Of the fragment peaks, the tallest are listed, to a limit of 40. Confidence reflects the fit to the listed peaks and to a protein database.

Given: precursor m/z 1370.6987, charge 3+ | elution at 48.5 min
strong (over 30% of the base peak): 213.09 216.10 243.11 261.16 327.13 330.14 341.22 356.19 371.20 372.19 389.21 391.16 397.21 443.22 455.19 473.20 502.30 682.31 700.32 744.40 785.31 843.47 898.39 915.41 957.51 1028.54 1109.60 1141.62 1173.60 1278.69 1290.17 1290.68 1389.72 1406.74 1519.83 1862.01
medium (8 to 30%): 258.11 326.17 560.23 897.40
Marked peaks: 261.16 [y2 +NK] | 389.21 [y3 +Q] | 502.30 [y4 +I] | 744.40 [y6 +NQ] | 843.47 [y7 +V] | 957.51 [y8 +N] | 1028.54 [y9 +A] | 1141.62 [y10 +L] | 1278.69 [y11 +H] | 1406.74 [y12 +Q] | 1519.83 [y13 +I] | 1862.01 [y16 +TQL] | 1290.17 [y23^2+] | 216.10 [b2 +SQ] | 473.20 [b5 +EGA] | 560.23 [b6 +S] | 915.41 [b9 +QNI] | 371.20 [y3-H2O] | 372.19 [y3-NH3] | 1389.72 [y12-NH3] | 327.13 [b3-H2O] | 455.19 [b5-H2O] | 785.31 [b8-NH3] | 897.40 [b9-H2O] | 898.39 [b9-NH3] | 213.09 [int. PD] | 243.11 [int. QN] | 258.11 [int. QE] | 326.17 [int. PDL] | 330.14 [int. SQN] | 341.22 [int. NII] | 356.19 [int. QNI] | 391.16 [int. FEN] | 397.21 [int. PDLA] | 443.22 [int. SQNI] | 1290.68 [y23^2+ iso1]
Suggested sequence: SQEGASQNIILFENPDLAASYTQLIQHLANVNQIQNK (90%)
Mods: none | Molecular formula: C179H285N51O60 | Precursor error: -1.8 ppm | Backbone bonds with an ion: 17 of 36 | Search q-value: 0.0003

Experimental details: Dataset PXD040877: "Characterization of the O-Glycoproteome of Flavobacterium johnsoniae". Taxonomy: Flavobacterium johnsoniae UW101. Cleavage enzyme: trypsin. These spectra were measured on Orbitrap Fusion Lumos.